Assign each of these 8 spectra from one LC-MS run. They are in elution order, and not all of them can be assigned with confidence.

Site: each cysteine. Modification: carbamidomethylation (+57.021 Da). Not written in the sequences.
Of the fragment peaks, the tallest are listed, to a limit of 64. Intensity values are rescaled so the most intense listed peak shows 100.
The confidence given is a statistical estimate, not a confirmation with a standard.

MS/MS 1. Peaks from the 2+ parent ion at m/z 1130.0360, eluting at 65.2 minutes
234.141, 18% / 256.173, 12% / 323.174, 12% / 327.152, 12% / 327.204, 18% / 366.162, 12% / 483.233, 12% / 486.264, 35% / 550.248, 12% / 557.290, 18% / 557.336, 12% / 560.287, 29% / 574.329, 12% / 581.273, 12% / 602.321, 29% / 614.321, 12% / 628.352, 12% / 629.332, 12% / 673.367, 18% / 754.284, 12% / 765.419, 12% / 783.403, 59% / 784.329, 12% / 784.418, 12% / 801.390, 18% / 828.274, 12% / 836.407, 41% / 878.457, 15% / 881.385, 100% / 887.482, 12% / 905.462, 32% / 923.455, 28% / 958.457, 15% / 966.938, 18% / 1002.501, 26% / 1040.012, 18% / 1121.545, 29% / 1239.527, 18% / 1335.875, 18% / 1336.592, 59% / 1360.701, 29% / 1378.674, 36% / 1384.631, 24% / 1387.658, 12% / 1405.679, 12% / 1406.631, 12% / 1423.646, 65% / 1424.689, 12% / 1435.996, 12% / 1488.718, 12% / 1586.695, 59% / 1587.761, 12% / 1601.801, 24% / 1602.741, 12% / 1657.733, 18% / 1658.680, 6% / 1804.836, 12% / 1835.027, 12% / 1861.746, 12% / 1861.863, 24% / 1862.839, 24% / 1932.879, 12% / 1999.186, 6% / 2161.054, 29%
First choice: LAAAAGFAYSPTGSLPGSPS(ph)AASK (60%); alternatively LAAAAGFAYSPTGSLPGS(ph)PSAASK (30%); alternatively LAAAAGFAYSPTGSLPGSPSAAS(ph)K (10%)
Neutral mass: 2258.057 Da
Peak assignments (first sequence): 234.141: y2 +SK, 784.329: y8, 881.385: y9 +P, 1336.592: y14, 1423.646: y15 +S, 1586.695: y16 +Y, 1657.733: y17 +A, 1804.836: y18 +F, 1861.863: y19 +G, 1932.879: y20 +A, 966.938: y20^2+, 327.204: b4, 602.321: b7 +AGF, 673.367: b8 +A, 923.455: b10 +YS, 1121.545: b12 +PT, 1378.674: b15 +GSL, 629.332: y7-H3PO4, 783.403: y9-H3PO4, 1406.631: y15-NH3, 1488.718: y16-H3PO4, 905.462: b10-H2O, 1002.501: b11-H2O, 1360.701: b15-H2O, 1601.801: b18-H2O

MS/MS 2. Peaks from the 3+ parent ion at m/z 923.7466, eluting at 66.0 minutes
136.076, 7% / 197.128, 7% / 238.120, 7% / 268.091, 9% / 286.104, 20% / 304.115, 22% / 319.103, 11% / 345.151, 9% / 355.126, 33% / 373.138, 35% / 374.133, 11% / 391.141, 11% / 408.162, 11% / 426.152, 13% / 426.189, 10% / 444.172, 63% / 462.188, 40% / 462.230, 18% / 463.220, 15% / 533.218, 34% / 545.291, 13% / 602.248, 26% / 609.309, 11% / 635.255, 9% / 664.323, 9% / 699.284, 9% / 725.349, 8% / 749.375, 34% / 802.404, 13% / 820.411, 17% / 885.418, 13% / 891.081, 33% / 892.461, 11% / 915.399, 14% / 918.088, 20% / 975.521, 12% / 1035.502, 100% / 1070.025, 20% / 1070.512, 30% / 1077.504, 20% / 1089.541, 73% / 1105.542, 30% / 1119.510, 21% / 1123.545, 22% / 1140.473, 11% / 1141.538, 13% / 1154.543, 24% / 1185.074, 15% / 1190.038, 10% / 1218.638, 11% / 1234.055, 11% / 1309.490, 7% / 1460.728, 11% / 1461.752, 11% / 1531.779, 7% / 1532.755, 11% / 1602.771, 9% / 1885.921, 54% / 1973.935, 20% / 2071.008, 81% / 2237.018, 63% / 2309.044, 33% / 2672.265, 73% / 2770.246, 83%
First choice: (ac)-SSSSAAS(ph)PSPADAAGGEKPTAAPFGSWR (90%)
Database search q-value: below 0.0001; Neutral mass: 2768.218 Da
Peak assignments: 749.375: y6, 820.411: y7 +A, 1089.541: y10 +PTA, 1460.728: y14, 1531.779: y15 +A, 1602.771: y16 +A, 1885.921: y19 +PAD, 1035.502: y21^2+ +PS, 2237.018: y22 +S(ph), 1154.543: y23^2+ +A, 1190.038: y24^2+ +A, 304.115: b3 +(ac)-SSS, 391.141: b4 +S, 462.188: b5 +A, 533.218: b6 +A, 1309.490: b14, 802.404: y7-H2O, 1070.025: y22-H3PO4^2+, 1105.542: y23-H3PO4^2+, 286.104: b3-H2O, 373.138: b4-H2O, 444.172: b5-H2O, 602.248: b7-H3PO4, 699.284: b8-H3PO4, 1140.473: b13-H3PO4, 891.081: prec-H3PO4^3+

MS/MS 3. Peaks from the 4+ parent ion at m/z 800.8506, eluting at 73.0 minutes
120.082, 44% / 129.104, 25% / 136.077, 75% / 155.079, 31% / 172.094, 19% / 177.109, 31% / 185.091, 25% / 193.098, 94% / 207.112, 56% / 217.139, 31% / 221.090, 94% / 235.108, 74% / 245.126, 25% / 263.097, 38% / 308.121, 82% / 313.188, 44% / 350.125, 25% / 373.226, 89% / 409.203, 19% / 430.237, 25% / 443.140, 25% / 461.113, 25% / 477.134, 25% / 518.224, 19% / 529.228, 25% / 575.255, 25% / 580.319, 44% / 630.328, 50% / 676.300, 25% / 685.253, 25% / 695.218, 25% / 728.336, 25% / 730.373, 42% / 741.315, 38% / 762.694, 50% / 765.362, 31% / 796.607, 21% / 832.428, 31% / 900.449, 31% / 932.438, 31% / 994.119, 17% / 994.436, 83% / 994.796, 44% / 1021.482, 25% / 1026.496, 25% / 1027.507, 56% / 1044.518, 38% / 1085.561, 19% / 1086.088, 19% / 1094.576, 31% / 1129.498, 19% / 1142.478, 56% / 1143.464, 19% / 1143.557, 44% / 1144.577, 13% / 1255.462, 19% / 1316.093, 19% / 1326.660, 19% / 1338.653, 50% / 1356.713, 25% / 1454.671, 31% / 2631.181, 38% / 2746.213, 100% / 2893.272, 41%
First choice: GYSFDDDDPFGTGPFKPSKPSTETSS(ph)PTR (50%); alternatively GYSFDDDDPFGTGPFKPSKPSTETS(ph)SPTR (20%); alternatively GYSFDDDDPFGTGPFKPSKPSTET(ph)SSPTR (15%)
Neutral mass: 3199.373 Da
Peak assignments (first sequence): 373.226: y3 +PTR, 1142.478: y10, 1454.671: y13 +PSK, 1021.482: y19^2+, 1143.557: y21^2+ +PF, 762.694: y21^3+, 2631.181: y24 +DDD, 1316.093: y24^2+, 2746.213: y25 +D, 2893.272: y26 +F, 994.119: y27^3+ +S, 221.090: b2 +GY, 308.121: b3 +S, 685.253: b6 +FDD, 630.328: y6-H3PO4, 1044.518: y10-H3PO4, 1094.576: y21-H3PO4^2+, 193.098: a2, 796.607: prec-NH3^4+, 207.112: internal SF-CO, 235.108: internal SF, 313.188: internal KPS, 120.082: imm(F), 136.077: imm(Y)

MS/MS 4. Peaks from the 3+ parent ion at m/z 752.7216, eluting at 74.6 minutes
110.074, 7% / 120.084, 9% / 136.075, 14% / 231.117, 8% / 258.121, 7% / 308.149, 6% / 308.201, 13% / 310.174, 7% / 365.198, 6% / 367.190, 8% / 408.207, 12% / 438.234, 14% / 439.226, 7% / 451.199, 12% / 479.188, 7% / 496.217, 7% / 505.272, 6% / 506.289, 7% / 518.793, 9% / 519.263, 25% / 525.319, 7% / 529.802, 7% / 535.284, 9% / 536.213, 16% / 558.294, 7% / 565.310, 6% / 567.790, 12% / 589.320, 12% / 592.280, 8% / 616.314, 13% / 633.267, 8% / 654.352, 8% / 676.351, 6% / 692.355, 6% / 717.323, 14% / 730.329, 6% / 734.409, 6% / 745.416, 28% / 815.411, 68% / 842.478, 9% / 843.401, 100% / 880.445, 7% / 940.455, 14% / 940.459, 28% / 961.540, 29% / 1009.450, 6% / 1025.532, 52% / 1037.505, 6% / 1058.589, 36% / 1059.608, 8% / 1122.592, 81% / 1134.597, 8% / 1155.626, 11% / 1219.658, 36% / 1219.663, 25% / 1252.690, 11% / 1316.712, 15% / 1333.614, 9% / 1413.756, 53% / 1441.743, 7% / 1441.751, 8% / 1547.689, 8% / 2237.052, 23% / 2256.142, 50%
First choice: KEPT(ph)PPLPPPPPLPEM(ox)IPGR (99%)
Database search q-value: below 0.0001; Neutral mass: 2255.143 Da
Peak assignments: 589.320: y5, 815.411: y7 +PE, 408.207: y7^2+, 1025.532: y9 +PL, 1122.592: y10 +P, 1219.658: y11 +P, 1316.712: y12 +P, 1413.756: y13 +P, 536.213: b4, 633.267: b5 +P, 730.329: b6 +P, 843.401: b7 +L, 940.455: b8 +P, 1037.505: b9 +P, 519.263: b9^2+, 567.790: b10^2+ +P, 616.314: b11^2+ +P, 1441.751: b13 +PL, 525.319: y5-CH4SO, 438.234: b4-H3PO4, 535.284: b5-H3PO4, 745.416: b7-H3PO4, 842.478: b8-H3PO4, 518.793: b10-H3PO4^2+, 308.201: internal PPL

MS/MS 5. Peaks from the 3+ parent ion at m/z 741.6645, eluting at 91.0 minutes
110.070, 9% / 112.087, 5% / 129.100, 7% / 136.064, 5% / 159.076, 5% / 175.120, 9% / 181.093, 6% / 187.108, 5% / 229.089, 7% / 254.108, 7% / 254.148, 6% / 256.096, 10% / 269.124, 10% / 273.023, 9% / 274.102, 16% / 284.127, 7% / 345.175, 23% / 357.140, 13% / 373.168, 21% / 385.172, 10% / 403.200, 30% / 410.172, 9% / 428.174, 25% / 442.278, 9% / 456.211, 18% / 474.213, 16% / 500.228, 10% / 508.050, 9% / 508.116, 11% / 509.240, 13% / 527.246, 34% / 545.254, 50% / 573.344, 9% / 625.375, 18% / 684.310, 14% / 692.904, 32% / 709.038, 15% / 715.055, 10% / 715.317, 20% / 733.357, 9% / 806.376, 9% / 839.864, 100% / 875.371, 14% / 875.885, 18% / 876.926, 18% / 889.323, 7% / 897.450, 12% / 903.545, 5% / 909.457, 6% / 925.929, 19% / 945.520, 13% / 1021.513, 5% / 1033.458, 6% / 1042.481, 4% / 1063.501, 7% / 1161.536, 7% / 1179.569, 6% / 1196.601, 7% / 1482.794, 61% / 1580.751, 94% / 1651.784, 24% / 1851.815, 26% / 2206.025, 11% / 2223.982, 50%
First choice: ASDVTAPGGGALSGGSRPS(ph)DGGGGR (65%); alternatively ASDVTAPGGGALSGGS(ph)RPSDGGGGR (15%); alternatively ASDVTAPGGGALS(ph)GGSRPSDGGGGR (10%)
Neutral mass: 2221.972 Da
Peak assignments (first sequence): 175.120: y1 +R, 403.200: y5, 839.864: y19^2+, 875.371: y20^2+ +A, 925.929: y21^2+ +T, 159.076: b2 +AS, 274.102: b3 +D, 373.168: b4 +V, 474.213: b5 +T, 545.254: b6 +A, 500.228: y6-H2O, 684.310: y8-H3PO4, 1580.751: y19-H3PO4, 1651.784: y20-H3PO4, 876.926: y21-H3PO4^2+, 256.096: b3-H2O, 456.211: b5-H2O, 527.246: b6-H2O, 345.175: a4, 269.124: internal PGGG, 112.087: imm(R-NH3)

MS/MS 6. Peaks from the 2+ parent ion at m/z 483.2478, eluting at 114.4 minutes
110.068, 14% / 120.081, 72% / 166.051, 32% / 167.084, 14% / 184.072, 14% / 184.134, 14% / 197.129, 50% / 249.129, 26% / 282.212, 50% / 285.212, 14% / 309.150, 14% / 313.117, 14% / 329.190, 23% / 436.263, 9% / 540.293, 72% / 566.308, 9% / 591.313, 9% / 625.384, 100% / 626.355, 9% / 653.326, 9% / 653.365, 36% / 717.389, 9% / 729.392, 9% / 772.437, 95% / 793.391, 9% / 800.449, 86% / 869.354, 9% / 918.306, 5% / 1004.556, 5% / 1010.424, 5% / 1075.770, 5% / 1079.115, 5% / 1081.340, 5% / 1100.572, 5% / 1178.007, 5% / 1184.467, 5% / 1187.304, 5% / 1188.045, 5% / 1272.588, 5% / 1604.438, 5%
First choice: ATRPNLFM(ox) (99%)
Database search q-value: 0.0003; Neutral mass: 964.481 Da
Peak assignments: 166.051: y1 +M(ox), 313.117: y2 +F, 793.391: y6, 329.190: b3 +ATR, 653.365: b6 +PNL, 729.392: y6-CH4SO, 120.081: imm(F)

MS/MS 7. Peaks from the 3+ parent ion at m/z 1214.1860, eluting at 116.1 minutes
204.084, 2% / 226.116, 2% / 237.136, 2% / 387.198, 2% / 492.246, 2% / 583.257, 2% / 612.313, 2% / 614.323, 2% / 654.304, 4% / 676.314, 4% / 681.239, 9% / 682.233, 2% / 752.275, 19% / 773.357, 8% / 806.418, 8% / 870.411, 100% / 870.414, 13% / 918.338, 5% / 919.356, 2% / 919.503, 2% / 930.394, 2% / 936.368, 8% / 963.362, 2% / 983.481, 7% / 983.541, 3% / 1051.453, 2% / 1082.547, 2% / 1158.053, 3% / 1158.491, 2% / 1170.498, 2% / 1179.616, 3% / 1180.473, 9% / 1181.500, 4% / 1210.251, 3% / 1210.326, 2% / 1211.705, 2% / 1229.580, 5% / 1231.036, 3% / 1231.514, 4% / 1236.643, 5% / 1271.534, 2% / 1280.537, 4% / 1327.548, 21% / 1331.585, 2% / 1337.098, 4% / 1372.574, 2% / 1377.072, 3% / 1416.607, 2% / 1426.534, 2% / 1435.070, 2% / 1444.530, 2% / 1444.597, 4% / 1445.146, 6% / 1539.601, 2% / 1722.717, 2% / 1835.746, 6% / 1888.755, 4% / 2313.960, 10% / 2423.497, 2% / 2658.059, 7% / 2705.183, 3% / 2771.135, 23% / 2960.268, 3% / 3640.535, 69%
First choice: HVS(ph)GGYAPSPFFPDSDFGGGDDDGPVLPPPAEM(ox)GR (90%)
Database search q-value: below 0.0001; Neutral mass: 3639.536 Da
Peak assignments: 676.314: y6, 773.357: y7 +P, 870.414: y8 +P, 983.481: y9 +L, 492.246: y9^2+, 1082.547: y10 +V, 1179.616: y11 +P, 1236.643: y12 +G, 1051.453: y21^2+, 2313.960: y23 +PD, 1231.036: y24^2+ +F, 2705.183: y26 +PF, 1445.146: y28^2+ +PS, 2960.268: y29 +A, 237.136: b2 +HV, 681.239: b6, 752.275: b7 +A, 936.368: b9 +PS, 1180.473: b11 +PF, 1327.548: b12 +F, 1539.601: b14 +PD, 1888.755: b17 +SDF, 2658.059: b26, 2771.135: b27 +L, 612.313: y6-CH4SO, 806.418: y8-CH4SO, 919.503: y9-CH4SO, 583.257: b6-H3PO4, 654.304: b7-H3PO4, 918.338: b9-H2O, 1229.580: b12-H3PO4, 1280.537: b26-H3PO4^2+, 1337.098: b27-H3PO4^2+, 1377.072: b27-H2O^2+, 3640.535: prec

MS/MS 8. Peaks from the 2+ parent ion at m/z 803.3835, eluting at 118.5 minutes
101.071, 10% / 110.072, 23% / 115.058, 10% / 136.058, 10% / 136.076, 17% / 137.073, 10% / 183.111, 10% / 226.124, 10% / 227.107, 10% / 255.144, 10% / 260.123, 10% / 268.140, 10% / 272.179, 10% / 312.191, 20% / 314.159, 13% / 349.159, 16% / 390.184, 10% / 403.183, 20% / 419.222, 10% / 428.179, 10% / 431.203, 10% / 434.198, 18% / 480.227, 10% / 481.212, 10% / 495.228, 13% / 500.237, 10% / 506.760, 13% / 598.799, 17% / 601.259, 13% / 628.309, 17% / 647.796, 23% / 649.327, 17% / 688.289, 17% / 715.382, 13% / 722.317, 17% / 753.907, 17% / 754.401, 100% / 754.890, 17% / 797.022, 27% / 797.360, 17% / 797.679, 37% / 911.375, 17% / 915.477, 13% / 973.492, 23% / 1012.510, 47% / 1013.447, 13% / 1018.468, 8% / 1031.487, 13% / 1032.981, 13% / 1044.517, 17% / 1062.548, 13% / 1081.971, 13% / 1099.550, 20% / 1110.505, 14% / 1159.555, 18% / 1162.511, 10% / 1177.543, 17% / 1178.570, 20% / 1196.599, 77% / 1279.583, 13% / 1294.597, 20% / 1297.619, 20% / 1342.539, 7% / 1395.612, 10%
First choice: LPTPSPSLSQQQS(ph)R (65%); alternatively LPTPSPSLS(ph)QQQSR (20%); alternatively LPTPSPS(ph)LSQQQSR (5%)
Neutral mass: 1604.752 Da
Peak assignments (first sequence): 1013.447: y8, 1110.505: y9 +P, 1294.597: y11 +PS, 647.796: y11^2+, 1395.612: y12 +T, 312.191: b3 +LPT, 628.309: y5-H3PO4, 915.477: y8-H3PO4, 1012.510: y9-H3PO4, 506.760: y9-H3PO4^2+, 1099.550: y10-H3PO4, 1196.599: y11-H3PO4, 598.799: y11-H3PO4^2+, 649.327: y12-H3PO4^2+, 754.401: prec-H3PO4^2+, 101.071: imm(Q)

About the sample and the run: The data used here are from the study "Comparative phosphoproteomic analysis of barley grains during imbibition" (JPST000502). Conditions of this sample: organism: Hordeum vulgare; strain: Golden Promise; material: embryo; extract: phosphopeptide enrichment (HAMMOC, titania). Cleaved with trypsin. Instrument for these spectra: TripleTOF 5600.